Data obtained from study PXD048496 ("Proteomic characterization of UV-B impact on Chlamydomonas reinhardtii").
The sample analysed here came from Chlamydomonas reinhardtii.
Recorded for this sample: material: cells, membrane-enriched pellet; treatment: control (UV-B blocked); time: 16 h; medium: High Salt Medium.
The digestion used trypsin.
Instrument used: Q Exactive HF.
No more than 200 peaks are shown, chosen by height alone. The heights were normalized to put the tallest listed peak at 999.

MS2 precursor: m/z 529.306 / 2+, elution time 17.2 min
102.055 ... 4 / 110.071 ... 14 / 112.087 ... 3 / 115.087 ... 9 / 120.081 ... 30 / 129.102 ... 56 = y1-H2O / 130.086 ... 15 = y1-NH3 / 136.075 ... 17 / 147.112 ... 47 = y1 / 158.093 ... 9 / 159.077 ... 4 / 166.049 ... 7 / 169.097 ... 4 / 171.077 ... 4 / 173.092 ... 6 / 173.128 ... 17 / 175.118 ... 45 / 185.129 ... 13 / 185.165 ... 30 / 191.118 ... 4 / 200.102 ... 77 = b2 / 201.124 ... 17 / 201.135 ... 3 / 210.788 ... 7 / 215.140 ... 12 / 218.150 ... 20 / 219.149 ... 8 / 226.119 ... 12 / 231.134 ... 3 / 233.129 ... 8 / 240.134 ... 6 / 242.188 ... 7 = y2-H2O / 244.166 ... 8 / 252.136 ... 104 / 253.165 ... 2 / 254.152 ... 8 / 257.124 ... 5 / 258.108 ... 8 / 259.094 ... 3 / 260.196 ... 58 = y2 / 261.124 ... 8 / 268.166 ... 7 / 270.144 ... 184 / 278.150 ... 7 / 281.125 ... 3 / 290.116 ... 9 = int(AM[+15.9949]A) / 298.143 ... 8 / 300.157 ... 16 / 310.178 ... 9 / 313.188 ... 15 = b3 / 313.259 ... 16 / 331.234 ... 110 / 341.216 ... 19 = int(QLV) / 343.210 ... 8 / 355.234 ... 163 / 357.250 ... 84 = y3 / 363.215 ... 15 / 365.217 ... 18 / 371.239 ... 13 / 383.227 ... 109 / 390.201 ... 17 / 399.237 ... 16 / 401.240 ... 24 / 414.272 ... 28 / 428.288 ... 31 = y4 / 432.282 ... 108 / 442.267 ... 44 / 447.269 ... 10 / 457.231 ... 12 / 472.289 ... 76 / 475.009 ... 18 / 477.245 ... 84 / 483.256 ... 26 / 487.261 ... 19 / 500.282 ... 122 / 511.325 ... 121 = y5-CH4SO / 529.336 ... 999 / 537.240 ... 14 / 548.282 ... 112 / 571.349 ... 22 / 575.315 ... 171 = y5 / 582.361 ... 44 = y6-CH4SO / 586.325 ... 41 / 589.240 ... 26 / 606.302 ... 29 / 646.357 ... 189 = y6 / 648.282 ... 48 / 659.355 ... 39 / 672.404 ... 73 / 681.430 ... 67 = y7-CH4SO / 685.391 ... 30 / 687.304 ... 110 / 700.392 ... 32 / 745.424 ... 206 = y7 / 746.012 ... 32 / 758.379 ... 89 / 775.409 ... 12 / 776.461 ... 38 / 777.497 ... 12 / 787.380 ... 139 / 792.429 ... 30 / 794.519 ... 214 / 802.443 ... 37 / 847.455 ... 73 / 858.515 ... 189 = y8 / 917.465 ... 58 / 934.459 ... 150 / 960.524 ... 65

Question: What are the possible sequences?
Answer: AQLVAM[+15.9949]APIK
Certainty: 99%

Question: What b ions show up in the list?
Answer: b2 and b3.

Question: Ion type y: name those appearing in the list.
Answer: y1, y2, y3, y4, y5, y6, y7 and y8.

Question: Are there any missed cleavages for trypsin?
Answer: It has none.